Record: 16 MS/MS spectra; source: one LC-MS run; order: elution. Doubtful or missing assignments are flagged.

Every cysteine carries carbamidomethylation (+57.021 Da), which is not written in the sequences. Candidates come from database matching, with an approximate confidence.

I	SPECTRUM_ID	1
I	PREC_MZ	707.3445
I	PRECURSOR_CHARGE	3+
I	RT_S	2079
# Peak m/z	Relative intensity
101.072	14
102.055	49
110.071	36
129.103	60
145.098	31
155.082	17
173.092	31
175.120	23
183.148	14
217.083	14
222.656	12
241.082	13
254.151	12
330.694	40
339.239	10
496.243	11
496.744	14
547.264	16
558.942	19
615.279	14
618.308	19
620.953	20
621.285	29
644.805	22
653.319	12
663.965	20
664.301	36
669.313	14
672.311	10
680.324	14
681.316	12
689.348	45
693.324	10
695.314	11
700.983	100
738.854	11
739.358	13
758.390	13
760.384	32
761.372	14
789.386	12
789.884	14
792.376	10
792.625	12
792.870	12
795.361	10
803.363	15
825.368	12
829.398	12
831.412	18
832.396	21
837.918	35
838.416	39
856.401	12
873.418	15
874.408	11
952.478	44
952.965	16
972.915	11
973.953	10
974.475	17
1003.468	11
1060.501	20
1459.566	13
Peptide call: TAAKKETAEEGGDAAAAAEEAK as its M+1 isotope, probability 90%
Calculated monoisotopic mass: 2118.0077 Da; Order not fixed by the main ion series: T1-A2, A3-K4, K5-T7, A8-E10, G12-D13, A18-K22
Fragment matches:
  102.055 imm. E
  129.103 y1-H2O
  145.098 a2
  155.082 b2-H2O
  173.092 b2
  547.264 y5
  618.308 y6
  644.805 b13²⁺
  672.311 y7-NH3
  680.324 b14²⁺
  689.348 y7
  695.314 y15²⁺
  760.384 y8
  831.412 y9
  874.408 y18²⁺
  1003.468 y11
  1060.501 y12

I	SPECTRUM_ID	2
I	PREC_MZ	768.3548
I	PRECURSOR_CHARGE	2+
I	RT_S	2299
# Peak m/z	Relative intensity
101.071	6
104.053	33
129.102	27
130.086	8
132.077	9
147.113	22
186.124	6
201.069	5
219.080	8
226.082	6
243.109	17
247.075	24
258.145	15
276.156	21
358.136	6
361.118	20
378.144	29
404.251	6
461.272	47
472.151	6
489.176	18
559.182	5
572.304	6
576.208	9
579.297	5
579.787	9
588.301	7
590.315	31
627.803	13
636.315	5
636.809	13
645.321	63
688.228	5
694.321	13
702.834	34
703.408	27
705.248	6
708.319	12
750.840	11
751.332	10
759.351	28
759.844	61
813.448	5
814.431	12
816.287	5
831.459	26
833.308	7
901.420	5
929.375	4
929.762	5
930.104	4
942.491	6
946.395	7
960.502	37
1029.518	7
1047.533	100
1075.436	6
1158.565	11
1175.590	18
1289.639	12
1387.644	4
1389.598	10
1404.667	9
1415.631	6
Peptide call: MDNQSEQLEGKEK, probability 99%
Calculated monoisotopic mass: 1534.6933 Da; Precursor error: +1.1 ppm; Specificity: one end was not made by the enzyme; Order not fixed by the main ion series: none
Fragment matches:
  101.071 imm. Q
  104.053 imm. M
  129.102 y1-H2O
  130.086 y1-NH3
  147.113 y1
  186.124 internal-GK
  219.080 a2
  243.109 internal-NQ
  247.075 b2
  258.145 y2-H2O
  276.156 y2
  358.136 internal-DNQ
  361.118 b3
  404.251 y3
  461.272 y4
  472.151 b4-NH3
  489.176 b4
  559.182 b5-NH3
  572.304 y5-H2O
  576.208 b5
  579.297 y10-H2O²⁺
  579.787 y10-NH3²⁺
  588.301 y10²⁺
  590.315 y5
  636.315 y11-H2O²⁺
  636.809 y11-NH3²⁺
  645.321 y11²⁺
  688.228 b6-NH3
  694.321 y12-NH3²⁺
  702.834 y12²⁺
  705.248 b6
  759.351 p-H2O²⁺
  759.844 p-NH3²⁺
  813.448 y7-H2O
  814.431 y7-NH3
  816.287 b7-NH3
  831.459 y7
  833.308 b7
  929.375 b8-NH3
  942.491 y8-H2O
  946.395 b8
  960.502 y8
  1029.518 y9-H2O
  1047.533 y9
  1075.436 b9
  1158.565 y10-NH3
  1175.590 y10
  1289.639 y11
  1387.644 y12-NH3
  1389.598 b12
  1404.667 y12

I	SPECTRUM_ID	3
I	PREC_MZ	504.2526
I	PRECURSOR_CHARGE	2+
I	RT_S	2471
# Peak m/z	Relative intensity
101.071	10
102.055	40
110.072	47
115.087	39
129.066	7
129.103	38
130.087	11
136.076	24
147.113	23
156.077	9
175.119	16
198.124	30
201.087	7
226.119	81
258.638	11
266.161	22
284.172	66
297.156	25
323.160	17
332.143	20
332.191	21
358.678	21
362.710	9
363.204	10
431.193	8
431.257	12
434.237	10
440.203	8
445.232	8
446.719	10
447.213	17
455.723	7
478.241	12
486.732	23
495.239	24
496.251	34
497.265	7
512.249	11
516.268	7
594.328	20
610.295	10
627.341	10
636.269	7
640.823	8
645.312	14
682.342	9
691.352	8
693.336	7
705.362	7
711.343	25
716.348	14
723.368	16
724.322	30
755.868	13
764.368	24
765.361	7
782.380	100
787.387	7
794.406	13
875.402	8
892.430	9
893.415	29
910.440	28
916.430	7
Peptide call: PQATNPDHK, probability 99%
Calculated monoisotopic mass: 1006.4832 Da; Precursor error: +7.4 ppm; Specificity: one end was not made by the enzyme; Order not fixed by the main ion series: P6-D7
Fragment matches:
  101.071 imm. Q
  110.072 imm. H
  129.103 y1-H2O
  130.087 y1-NH3
  147.113 y1
  198.124 a2
  226.119 b2
  266.161 y2-H2O
  284.172 y2
  297.156 b3
  431.193 b8²⁺
  446.719 y8-H2O²⁺
  447.213 y8-NH3²⁺
  455.723 y8²⁺
  478.241 y4-H2O
  496.251 y4
  512.249 b5
  610.295 y5
  693.336 y6-H2O
  711.343 y6
  724.322 b7
  764.368 y7-H2O
  765.361 y7-NH3
  782.380 y7
  892.430 y8-H2O
  893.415 y8-NH3
  910.440 y8

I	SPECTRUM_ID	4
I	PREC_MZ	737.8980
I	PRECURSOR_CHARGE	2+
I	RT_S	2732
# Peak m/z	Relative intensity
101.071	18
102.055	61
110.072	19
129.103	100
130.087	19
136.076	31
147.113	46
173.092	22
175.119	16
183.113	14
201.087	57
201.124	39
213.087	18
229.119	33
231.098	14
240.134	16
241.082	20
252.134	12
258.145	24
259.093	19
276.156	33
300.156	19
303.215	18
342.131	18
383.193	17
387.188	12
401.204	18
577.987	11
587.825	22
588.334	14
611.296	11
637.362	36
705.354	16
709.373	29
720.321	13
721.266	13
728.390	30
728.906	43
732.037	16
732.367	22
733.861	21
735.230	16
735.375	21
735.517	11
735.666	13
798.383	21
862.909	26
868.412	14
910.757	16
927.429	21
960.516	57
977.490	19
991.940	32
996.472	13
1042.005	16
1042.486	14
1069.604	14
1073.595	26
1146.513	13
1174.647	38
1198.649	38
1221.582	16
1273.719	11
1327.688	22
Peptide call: AEVTLGTRQLEEK as its M+1 isotope, probability 99%
Calculated monoisotopic mass: 1472.7835 Da; Order not fixed by the main ion series: A1-E2, G6-L10
Fragment matches:
  101.071 imm. Q
  102.055 imm. E
  129.103 y1-H2O
  130.087 y1-NH3
  147.113 y1
  173.092 a2
  201.087 b2
  258.145 y2-H2O
  276.156 y2
  300.156 b3
  383.193 b4-H2O
  387.188 y3-H2O
  401.204 b4
  587.825 y10²⁺
  637.362 y11²⁺
  728.390 p-H2O²⁺
  960.516 y8
  1069.604 b10
  1073.595 y9
  1174.647 y10
  1198.649 b11
  1273.719 y11
  1327.688 b12

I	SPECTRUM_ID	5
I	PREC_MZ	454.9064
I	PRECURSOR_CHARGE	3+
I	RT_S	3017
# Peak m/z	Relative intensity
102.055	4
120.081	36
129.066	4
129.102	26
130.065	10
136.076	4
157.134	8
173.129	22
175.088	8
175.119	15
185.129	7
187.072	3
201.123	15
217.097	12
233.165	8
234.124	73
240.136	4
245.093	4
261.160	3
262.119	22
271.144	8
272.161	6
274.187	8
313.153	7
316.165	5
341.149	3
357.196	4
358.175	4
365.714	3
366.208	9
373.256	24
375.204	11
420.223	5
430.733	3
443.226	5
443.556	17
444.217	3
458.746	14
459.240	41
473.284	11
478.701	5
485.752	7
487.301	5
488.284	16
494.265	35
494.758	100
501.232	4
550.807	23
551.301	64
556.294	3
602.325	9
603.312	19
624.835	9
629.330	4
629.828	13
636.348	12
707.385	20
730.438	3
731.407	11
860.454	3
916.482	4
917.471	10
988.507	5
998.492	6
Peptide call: NFLAGEKDN[Deamidated]VVR, probability 98%
Calculated monoisotopic mass: 1361.6939 Da; Precursor error: +2.5 ppm; Order not fixed by the main ion series: none
Fragment matches:
  102.055 imm. E
  120.081 imm. F
  129.066 internal-AG
  157.134 internal-LA-CO
  175.119 y1
  185.129 internal-LA
  187.072 internal-GE
  233.165 internal-FL-CO
  234.124 a2
  245.093 b2-NH3
  261.160 internal-FL
  262.119 b2
  274.187 y2
  357.196 b3-H2O
  358.175 b3-NH3
  366.208 y6²⁺
  373.256 y3
  375.204 b3
  430.733 y7²⁺
  459.240 y8²⁺
  485.752 y9-H2O²⁺
  488.284 y4
  494.758 y9²⁺
  551.301 y10²⁺
  603.312 y5
  624.835 y11²⁺
  731.407 y6
  860.454 y7
  917.471 y8
  988.507 y9

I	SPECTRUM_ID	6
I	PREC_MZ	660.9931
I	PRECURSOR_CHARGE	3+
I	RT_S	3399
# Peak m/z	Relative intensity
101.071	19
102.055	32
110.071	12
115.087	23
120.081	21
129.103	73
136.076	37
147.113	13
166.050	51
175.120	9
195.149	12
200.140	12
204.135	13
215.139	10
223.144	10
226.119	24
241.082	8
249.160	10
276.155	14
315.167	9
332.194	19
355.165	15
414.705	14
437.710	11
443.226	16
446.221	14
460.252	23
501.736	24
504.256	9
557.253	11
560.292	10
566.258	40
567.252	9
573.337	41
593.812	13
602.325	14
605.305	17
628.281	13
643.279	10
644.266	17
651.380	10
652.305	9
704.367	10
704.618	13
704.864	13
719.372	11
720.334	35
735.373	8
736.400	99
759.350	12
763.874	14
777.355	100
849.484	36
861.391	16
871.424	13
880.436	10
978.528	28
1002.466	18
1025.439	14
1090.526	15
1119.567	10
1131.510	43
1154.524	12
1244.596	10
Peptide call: RPSYTN[Deamidated]GPQEIYIQQGK as its M+1 isotope, probability 90%
Calculated monoisotopic mass: 1978.9749 Da; Order not fixed by the main ion series: R1-Y4
Fragment matches:
  101.071 imm. Q
  102.055 imm. E
  129.103 y1-H2O
  136.076 imm. Y
  147.113 y1
  204.135 y2
  226.119 internal-PQ
  315.167 y3-NH3
  332.194 y3
  355.165 internal-PQE
  437.710 b8²⁺
  443.226 y4-NH3
  460.252 y4
  501.736 b9²⁺
  504.256 b4
  557.253 b10-H2O²⁺
  566.258 b10²⁺
  573.337 y5
  593.812 y10-NH3²⁺
  602.325 y10²⁺
  605.305 b5
  719.372 y6-NH3
  720.334 b6
  736.400 y6
  759.350 b7-H2O
  777.355 b7
  849.484 y7
  978.528 y8
  1002.466 b9
  1131.510 b10
  1244.596 b11

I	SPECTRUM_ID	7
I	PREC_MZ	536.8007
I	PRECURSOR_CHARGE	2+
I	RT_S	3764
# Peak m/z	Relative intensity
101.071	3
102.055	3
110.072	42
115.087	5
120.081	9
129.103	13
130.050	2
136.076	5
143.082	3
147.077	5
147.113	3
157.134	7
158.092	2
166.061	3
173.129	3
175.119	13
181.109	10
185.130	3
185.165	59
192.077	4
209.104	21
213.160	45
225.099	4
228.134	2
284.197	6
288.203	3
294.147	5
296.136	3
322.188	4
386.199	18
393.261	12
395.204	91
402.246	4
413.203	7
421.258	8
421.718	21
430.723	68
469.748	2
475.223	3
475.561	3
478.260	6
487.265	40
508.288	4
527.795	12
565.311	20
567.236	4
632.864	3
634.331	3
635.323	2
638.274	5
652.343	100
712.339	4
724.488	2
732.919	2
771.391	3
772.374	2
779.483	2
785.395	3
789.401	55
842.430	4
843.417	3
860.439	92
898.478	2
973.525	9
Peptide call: VLAHSYNLR, probability 99%
Calculated monoisotopic mass: 1071.5825 Da; Precursor error: +4.0 ppm; Specificity: one end was not made by the enzyme; Order not fixed by the main ion series: none
Fragment matches:
  110.072 imm. H
  136.076 imm. Y
  157.134 internal-LA-CO
  158.092 y1-NH3
  175.119 y1
  181.109 internal-AH-CO
  185.130 internal-LA
  185.165 a2
  209.104 internal-AH
  213.160 b2
  225.099 internal-HS
  228.134 internal-NL
  284.197 b3
  288.203 y2
  296.136 internal-AHS
  322.188 internal-LAH
  386.199 y6-H2O²⁺
  393.261 a4
  395.204 y6²⁺
  402.246 y3
  421.258 b4
  421.718 y7-H2O²⁺
  430.723 y7²⁺
  478.260 y8-H2O²⁺
  487.265 y8²⁺
  508.288 b5
  527.795 p-H2O²⁺
  565.311 y4
  634.331 y5-H2O
  652.343 y5
  771.391 y6-H2O
  772.374 y6-NH3
  785.395 b7
  789.401 y6
  842.430 y7-H2O
  843.417 y7-NH3
  860.439 y7
  898.478 b8
  973.525 y8

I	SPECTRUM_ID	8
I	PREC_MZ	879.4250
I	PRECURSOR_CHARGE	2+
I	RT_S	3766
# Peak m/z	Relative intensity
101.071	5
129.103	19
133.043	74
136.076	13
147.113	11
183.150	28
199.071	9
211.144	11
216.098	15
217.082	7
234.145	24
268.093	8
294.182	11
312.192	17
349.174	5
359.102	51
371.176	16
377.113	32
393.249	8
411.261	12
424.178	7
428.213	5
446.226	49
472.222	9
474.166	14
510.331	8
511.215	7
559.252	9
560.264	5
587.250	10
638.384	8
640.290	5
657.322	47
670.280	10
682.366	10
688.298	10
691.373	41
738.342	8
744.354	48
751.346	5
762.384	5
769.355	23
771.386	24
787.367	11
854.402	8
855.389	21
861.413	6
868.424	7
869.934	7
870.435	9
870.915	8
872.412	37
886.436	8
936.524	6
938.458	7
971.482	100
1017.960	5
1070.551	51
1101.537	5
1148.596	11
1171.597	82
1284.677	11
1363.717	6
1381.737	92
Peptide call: DTCPITVVQSPNPN[Deamidated]SK, probability 99%
Calculated monoisotopic mass: 1756.8302 Da; Precursor error: +3.0 ppm; Order not fixed by the main ion series: D1-T2
Fragment matches:
  101.071 imm. Q
  129.103 y1-H2O
  133.043 imm. C(cam)
  147.113 y1
  183.150 internal-PI-CO
  199.071 b2-H2O
  211.144 internal-PI
  216.098 internal-QS
  217.082 b2
  234.145 y2
  294.182 internal-PIT-H2O
  312.192 internal-PIT
  349.174 y3
  359.102 b3-H2O
  371.176 internal-CPI
  377.113 b3
  411.261 internal-PITV
  428.213 y4-H2O
  446.226 y4
  472.222 internal-TCPI
  474.166 b4
  510.331 internal-PITVV
  511.215 internal-PNPN[Deamidated]S
  559.252 a5
  560.264 y5
  587.250 b5
  638.384 internal-PITVVQ
  640.290 y6-NH3
  657.322 y6
  682.366 y13-H2O²⁺
  688.298 b6
  691.373 y13²⁺
  744.354 y7
  762.384 y14-H2O²⁺
  769.355 b7-H2O
  771.386 y14²⁺
  787.367 b7
  854.402 y8-H2O
  855.389 y8-NH3
  868.424 b8-H2O
  870.915 p-NH3²⁺
  872.412 y8
  886.436 b8
  971.482 y9
  1070.551 y10
  1101.537 b10
  1171.597 y11
  1284.677 y12
  1363.717 y13-H2O
  1381.737 y13

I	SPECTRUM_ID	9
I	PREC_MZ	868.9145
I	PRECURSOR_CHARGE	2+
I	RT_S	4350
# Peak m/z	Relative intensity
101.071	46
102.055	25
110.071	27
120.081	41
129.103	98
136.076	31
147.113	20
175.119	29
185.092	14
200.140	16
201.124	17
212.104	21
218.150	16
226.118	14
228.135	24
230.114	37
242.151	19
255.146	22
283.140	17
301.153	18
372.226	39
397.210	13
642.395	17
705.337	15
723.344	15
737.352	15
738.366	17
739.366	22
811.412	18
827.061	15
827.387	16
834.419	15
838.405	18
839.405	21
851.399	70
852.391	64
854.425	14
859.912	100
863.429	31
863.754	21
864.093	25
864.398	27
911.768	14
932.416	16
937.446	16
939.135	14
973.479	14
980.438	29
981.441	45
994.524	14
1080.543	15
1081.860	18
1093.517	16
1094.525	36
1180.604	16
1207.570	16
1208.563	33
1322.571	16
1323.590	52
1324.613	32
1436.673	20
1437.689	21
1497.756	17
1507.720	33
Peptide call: QTALDNLENFQDEAK as its M+1 isotope, probability 65%; alternatively QTALDN[Deamidated]LENFQDEAK, probability 30%
Deamidation and a 13C precursor both add about 1 Da.
Fragment matches (top candidate):
  101.071 a1
  102.055 imm. E
  120.081 imm. F
  129.103 y1-H2O
  147.113 y1
  200.140 y2-H2O
  201.124 y2-NH3
  212.104 b2-H2O
  218.150 y2
  230.114 b2
  283.140 b3-H2O
  301.153 b3
  397.210 b4-NH3
  737.352 y6
  739.366 b7-NH3
  851.399 y7
  859.912 p-NH3²⁺
  980.438 y8
  981.441 y8 isotope
  1093.517 y9
  1094.525 y9 isotope
  1207.570 y10
  1208.563 y10 isotope
  1322.571 y11

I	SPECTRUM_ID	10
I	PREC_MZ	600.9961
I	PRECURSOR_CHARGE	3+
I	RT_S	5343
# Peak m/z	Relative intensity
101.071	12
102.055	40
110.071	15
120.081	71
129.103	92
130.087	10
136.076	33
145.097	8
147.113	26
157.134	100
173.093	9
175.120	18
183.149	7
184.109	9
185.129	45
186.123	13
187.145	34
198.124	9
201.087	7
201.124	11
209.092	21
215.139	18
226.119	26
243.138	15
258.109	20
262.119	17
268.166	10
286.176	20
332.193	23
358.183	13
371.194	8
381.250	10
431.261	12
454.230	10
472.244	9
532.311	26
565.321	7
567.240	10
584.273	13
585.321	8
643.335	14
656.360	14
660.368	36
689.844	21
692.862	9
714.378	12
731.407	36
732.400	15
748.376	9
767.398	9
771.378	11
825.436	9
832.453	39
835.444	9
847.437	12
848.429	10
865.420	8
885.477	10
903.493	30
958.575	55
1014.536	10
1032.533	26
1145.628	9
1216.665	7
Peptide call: AITIGEALEATAQTVGQK, probability 99%
Calculated monoisotopic mass: 1799.9629 Da; Precursor error: +2.0 ppm; Specificity: one end was not made by the enzyme; Order not fixed by the main ion series: A1-I2, I4-E6, G16-Q17
Fragment matches:
  101.071 imm. Q
  102.055 imm. E
  129.103 y1-H2O
  130.087 y1-NH3
  145.097 internal-AT-CO
  147.113 y1
  157.134 a2
  173.093 internal-AT
  185.129 b2
  187.145 internal-IT-CO
  201.087 internal-EA
  201.124 internal-TV
  215.139 internal-IT
  258.109 internal-GEA
  268.166 b3-H2O
  286.176 b3
  332.193 y3
  371.194 internal-IGEA
  381.250 b4-H2O
  431.261 y4
  532.311 y5
  585.321 b6
  643.335 y6-NH3
  656.360 b7
  660.368 y6
  692.862 y14-H2O²⁺
  714.378 y7-NH3
  731.407 y7
  832.453 y8
  885.477 y9-H2O
  903.493 y9
  1032.533 y10
  1145.628 y11
  1216.665 y12

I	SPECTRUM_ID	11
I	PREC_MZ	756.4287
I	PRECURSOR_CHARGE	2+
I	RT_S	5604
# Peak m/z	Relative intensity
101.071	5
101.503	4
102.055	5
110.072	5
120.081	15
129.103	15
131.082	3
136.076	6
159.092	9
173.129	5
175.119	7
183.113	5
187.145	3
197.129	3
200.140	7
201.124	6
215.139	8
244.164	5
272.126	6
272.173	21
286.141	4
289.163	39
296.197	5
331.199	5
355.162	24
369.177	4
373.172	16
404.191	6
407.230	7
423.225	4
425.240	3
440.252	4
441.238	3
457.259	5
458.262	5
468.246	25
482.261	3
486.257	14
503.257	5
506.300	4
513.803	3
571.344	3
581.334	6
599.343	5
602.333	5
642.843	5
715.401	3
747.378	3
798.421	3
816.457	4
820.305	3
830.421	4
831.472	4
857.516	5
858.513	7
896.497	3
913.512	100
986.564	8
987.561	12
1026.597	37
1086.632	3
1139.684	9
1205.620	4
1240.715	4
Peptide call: GDVTILPTLVVN[Deamidated]NR, probability 98%
Calculated monoisotopic mass: 1510.8355 Da; Precursor error: +4.9 ppm; Order not fixed by the main ion series: G1-V3
Fragment matches:
  173.129 internal-VT-CO
  175.119 y1
  183.113 internal-VT-H2O
  187.145 internal-TI-CO
  197.129 internal-TI-H2O
  201.124 internal-VT
  215.139 internal-TI
  272.126 b3
  289.163 y2
  355.162 b4-H2O
  373.172 b4
  404.191 y3
  457.259 y8²⁺
  458.262 a5
  468.246 b5-H2O
  486.257 b5
  503.257 y4
  513.803 y9²⁺
  571.344 a6
  581.334 b6-H2O
  599.343 b6
  602.333 y5
  715.401 y6
  816.457 y7
  896.497 y8-NH3
  913.512 y8
  1026.597 y9
  1139.684 y10
  1240.715 y11

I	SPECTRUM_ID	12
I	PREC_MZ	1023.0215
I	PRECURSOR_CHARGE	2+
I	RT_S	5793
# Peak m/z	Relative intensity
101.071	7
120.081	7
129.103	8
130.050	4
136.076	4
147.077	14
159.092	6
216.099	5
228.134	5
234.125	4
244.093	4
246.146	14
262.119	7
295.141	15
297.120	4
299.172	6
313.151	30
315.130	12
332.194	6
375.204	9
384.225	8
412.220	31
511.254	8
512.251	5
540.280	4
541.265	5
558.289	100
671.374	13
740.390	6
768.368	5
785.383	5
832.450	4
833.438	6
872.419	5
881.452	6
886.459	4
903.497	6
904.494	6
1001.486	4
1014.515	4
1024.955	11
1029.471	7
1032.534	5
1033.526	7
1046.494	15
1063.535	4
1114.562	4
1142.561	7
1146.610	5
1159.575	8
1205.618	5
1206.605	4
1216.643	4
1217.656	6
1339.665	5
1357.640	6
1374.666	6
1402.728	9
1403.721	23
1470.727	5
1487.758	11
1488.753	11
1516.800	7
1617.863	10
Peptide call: NFLAGSQDNVISQIPSQVQ, probability 90%
Calculated monoisotopic mass: 2044.0225 Da; Precursor error: +2.9 ppm; Specificity: one end was not made by the enzyme; Order not fixed by the main ion series: N1-F2, A4-V10, S12-Q13, P15-Q17
Fragment matches:
  101.071 imm. Q
  120.081 imm. F
  130.050 y1-NH3
  147.077 y1
  216.099 internal-SQ
  228.134 y2-H2O
  234.125 a2
  244.093 internal-QD
  246.146 y2
  262.119 b2
  295.141 internal-PSQ-H2O
  313.151 internal-PSQ
  375.204 b3
  412.220 internal-PSQV
  540.280 y5-H2O
  541.265 y5-NH3
  558.289 y5
  671.374 y6
  886.459 y8
  1014.515 p-NH3²⁺
  1029.471 b10-NH3
  1046.494 b10
  1142.561 b11-NH3
  1159.575 b11
  1357.640 b13-NH3
  1374.666 b13
  1470.727 b14-NH3
  1487.758 b14
  1488.753 b14 isotope

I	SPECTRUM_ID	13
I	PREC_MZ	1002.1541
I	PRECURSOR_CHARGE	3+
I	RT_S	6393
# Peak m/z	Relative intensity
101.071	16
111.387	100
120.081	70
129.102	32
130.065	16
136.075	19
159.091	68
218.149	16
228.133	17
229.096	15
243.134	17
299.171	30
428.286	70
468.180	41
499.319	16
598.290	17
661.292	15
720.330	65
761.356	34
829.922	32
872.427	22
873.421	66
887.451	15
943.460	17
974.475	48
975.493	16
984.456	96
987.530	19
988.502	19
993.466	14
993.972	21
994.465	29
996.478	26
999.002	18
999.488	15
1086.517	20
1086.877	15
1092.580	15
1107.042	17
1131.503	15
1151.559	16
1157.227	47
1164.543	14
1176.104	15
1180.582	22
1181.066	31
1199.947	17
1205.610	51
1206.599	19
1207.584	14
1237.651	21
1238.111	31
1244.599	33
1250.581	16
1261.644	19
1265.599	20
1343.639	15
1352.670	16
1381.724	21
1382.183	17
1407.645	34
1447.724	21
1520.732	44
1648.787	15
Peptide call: IESEGGFIETWN[Ammonia-loss]PNNKPFQCAGVALSR, probability 35%
Fragment matches:
  101.071 imm. Q
  120.081 imm. F
  159.091 imm. W
  228.133 internal-AGV
  243.134 b2
  299.171 internal-AGVA
  720.330 b7
  829.922 y15²⁺
  943.460 y9-H2O
  996.478 p-NH3³⁺
  1086.517 b19²⁺
  1205.610 y11
  1207.584 y21-H2O²⁺
  1447.724 y13

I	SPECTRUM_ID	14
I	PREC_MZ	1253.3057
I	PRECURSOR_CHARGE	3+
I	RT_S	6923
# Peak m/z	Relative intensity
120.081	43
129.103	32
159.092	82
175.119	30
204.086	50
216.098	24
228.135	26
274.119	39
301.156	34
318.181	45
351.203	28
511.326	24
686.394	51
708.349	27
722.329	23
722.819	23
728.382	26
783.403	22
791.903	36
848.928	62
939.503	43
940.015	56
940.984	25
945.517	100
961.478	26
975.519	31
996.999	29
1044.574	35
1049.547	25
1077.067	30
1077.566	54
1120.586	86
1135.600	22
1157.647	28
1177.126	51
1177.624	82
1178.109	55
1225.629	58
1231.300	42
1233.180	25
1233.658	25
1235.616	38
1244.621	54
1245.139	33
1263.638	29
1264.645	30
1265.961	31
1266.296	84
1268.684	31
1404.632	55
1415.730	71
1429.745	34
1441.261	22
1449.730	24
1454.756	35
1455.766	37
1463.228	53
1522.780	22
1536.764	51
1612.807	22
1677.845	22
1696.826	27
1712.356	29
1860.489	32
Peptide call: LRHNIGQTSSPDIYNPQAGSVTTATSLDFPALSWL, probability 60%
Fragment matches:
  120.081 imm. F
  159.092 imm. W
  216.098 internal-AGS
  318.181 y2
  686.394 y6
  783.403 b14-NH3²⁺
  791.903 b14²⁺
  848.928 b15²⁺
  961.478 b17²⁺
  996.999 b18²⁺
  1463.228 b28²⁺
  1522.780 y14
  1536.764 b29²⁺
  1696.826 b15
  1712.356 b33-NH3²⁺

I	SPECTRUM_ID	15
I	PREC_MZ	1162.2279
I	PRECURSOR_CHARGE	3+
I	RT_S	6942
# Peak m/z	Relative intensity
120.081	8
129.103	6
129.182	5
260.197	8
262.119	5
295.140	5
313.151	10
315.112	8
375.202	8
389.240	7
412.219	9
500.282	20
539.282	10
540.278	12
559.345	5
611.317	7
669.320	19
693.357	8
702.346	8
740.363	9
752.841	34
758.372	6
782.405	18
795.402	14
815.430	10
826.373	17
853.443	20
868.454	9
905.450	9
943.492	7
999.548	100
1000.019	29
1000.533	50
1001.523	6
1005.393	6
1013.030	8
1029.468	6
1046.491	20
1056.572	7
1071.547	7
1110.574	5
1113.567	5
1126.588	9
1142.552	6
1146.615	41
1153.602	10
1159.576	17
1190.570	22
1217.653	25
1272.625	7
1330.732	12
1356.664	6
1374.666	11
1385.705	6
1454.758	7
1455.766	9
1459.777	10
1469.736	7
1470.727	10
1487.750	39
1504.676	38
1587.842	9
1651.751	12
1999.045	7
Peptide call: APQEIYIQQGSGIFGMIFPGCPSTFEEPQQK, probability 90%
Calculated monoisotopic mass: 3483.6479 Da; Precursor error: +4.0 ppm; Specificity: one end was not made by the enzyme; Order not fixed by the main ion series: A1-I5, G10-G12, F14-I17, P19-C21, P22-F25, P28-K31
Fragment matches:
  120.081 imm. F
  129.103 y1-H2O
  315.112 internal-PGC
  375.202 internal-GIFG
  500.282 y4
  539.282 b5
  611.317 y5-H2O
  702.346 b6
  740.363 y6-H2O
  752.841 y13²⁺
  758.372 y6
  815.430 b7
  826.373 y14²⁺
  943.492 b8
  1071.547 b9
  1190.570 y10
  1272.625 b12
  1385.705 b13
  1504.676 y13
  1651.751 y14

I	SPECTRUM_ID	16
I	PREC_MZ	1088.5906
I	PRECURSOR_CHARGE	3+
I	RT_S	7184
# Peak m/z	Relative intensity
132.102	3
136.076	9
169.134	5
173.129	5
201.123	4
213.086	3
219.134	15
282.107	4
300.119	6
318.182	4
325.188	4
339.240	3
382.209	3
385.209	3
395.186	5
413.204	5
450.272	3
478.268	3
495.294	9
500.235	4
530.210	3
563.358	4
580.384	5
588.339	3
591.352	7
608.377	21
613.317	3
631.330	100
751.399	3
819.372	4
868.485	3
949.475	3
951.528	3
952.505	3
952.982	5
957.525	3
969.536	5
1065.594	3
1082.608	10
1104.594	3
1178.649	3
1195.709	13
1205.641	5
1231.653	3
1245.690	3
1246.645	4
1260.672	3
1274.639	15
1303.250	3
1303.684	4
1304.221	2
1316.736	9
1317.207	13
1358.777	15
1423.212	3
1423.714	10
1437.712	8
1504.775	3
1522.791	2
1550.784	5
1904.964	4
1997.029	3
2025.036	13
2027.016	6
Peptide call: LGPVQLPYTLLYPSSEEGLTFRGIPN[Deamidated]SISI as its M+1 isotope, probability 90%
Calculated monoisotopic mass: 3261.7173 Da; Order not fixed by the main ion series: L1-Q5, P7-Y8, P13-E16, E17-L19, G23-I24, P25-I28
Fragment matches:
  132.102 y1
  136.076 imm. Y
  201.123 y2-H2O
  213.086 internal-PN[Deamidated]
  219.134 y2
  282.107 internal-PN[Deamidated]S-H2O
  300.119 internal-PN[Deamidated]S
  325.188 internal-PVQ
  382.209 internal-GPVQ
  413.204 internal-IPN[Deamidated]S
  478.268 b5-NH3
  495.294 b5
  500.235 internal-PN[Deamidated]SIS
  530.210 internal-PSSEE
  580.384 a6
  588.339 internal-PYTLL
  591.352 b6-NH3
  608.377 b6
  613.317 y6-H2O
  631.330 y6
  751.399 internal-PYTLLY
  868.485 b8
  951.528 b9-H2O
  952.505 b9-NH3
  952.982 y18²⁺
  957.525 y9
  969.536 b9
  1065.594 b10-NH3
  1082.608 b10
  1104.594 y10
  1195.709 b11
  1205.641 y11
  1231.653 b22²⁺
  1358.777 b12
  1504.775 y14
  1522.791 b28²⁺
  1904.964 y18

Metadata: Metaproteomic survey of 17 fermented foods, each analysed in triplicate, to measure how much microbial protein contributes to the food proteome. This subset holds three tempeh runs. The sample: material: tempeh; extract: SDS lysate, S-Trap tryptic peptides. For digestion, trypsin was used. Acquired on Orbitrap Exploris 480 with HCD.